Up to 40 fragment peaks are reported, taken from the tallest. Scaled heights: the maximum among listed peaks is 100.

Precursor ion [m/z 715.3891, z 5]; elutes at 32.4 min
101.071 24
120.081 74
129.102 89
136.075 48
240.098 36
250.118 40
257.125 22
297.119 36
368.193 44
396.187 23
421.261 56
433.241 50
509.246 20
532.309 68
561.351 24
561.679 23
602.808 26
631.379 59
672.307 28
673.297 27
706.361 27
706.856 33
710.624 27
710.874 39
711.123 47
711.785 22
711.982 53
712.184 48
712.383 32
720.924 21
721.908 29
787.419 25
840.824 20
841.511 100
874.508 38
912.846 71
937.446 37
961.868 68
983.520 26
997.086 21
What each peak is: {"y5+": 433.241, "y6+": 532.309, "y7+": 631.379, "y9+": 841.511, "y9++": 421.261, "y14++": 720.924, "y16+++": 561.351, "y19++": 997.086, "y24+++": 840.824, "y25+++": 874.508, "y26+++": 912.846, "y27+++": 961.868, "b2+": 257.125, "y1-H2O+": 129.102, "b2-NH3+": 240.098, "b3-NH3+": 297.119, "b4-NH3+": 396.187, "b5-H2O+": 509.246, "b6-H2O+": 672.307, "b6-NH3+": 673.297, "b17-H2O++": 937.446, "a1+": 101.071, "precursor-H2O^5": 711.785, "precursor-NH3^5": 711.982, "immonium F": 120.081, "immonium Y": 136.075, "precursor-NH3^5 M+1": 712.184, "precursor-NH3^5 M+2": 712.383}
Best candidate: QQGVNYFDTSGNRIPVDLKTQKLEPLVVSAAGK (confidence 90%)
Theoretical neutral mass: 3571.8998 Da
Error: +2.6 ppm
Cleavages seen: 12 of 32
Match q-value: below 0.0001
Source protein: Sodium ion-translocating decarboxylase, beta subunit (Amuc_0204, B2UM99)
Precursor neutral mass: 3571.909 Da
Residues whose order the peaks leave open: G3-Y6, S10-I14, P15-D17, L18-K19, T20-E24, P25-L26, S29-K33

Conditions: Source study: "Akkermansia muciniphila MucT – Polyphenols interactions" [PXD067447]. organism=Akkermansia muciniphila ATCC BAA-835. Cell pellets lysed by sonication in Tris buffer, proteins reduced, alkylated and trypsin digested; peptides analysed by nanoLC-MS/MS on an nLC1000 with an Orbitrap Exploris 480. Sample details: strain: MucT (ATCC BAA-835); material: cells; medium: basal medium; treatment: vehicle control; time: 21 h. Protease: trypsin. Instrument: Orbitrap Exploris 480; fragmentation: HCD.